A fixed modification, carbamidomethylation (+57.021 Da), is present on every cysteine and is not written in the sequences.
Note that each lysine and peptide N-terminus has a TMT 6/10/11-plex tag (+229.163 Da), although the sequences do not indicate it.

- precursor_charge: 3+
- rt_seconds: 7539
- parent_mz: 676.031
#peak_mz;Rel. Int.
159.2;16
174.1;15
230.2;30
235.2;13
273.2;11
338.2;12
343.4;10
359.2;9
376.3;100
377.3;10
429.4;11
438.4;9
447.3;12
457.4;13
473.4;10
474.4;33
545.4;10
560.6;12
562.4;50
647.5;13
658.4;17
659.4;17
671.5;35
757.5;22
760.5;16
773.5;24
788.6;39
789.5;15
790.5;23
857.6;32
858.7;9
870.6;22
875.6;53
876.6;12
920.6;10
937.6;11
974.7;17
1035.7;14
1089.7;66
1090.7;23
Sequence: LNW[+31.9898]LSVDFNNWK
Confidence: fairly confident
Modifications: dioxidation on W3
Explained intensity: 69%
Backbone bonds with an ion: 9 of 11
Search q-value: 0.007
Organism: Homo sapiens
Observed mass: 2025.071 Da
Residues whose order the peaks leave open: W3-L4
Interpreted peaks: 376.3 is y1; 1089.7 is b7; 875.6 is b5; 562.4 is y2; 788.6 is b4; 857.6 is b5-H2O; 773.5 is y4-NH3; 1090.7 is b7+i; 790.5 is y4; 658.4 is b3-NH3 or y3-H2O; 974.7 is b6; 159.2 is imm(W); 789.5 is b4+i; 1035.7 is y6-NH3; 457.4 is b2; 647.5 is a3; 876.6 is b5+i; 429.4 is a2; 937.6 is y5; 343.4 is b1; 377.3 is y1+i; 920.6 is y5-NH3; 545.4 is b7²⁺ or y2-NH3; 438.4 is b5²⁺; 858.7 is b5-H2O+i

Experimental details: The sample originates from Homo sapiens. Proteins were proteolysed with trypsin. The measurements used Orbitrap Fusion as the mass spectrometer and HCD for fragmentation. MS2 resolution: low (0.5 m/z tolerance).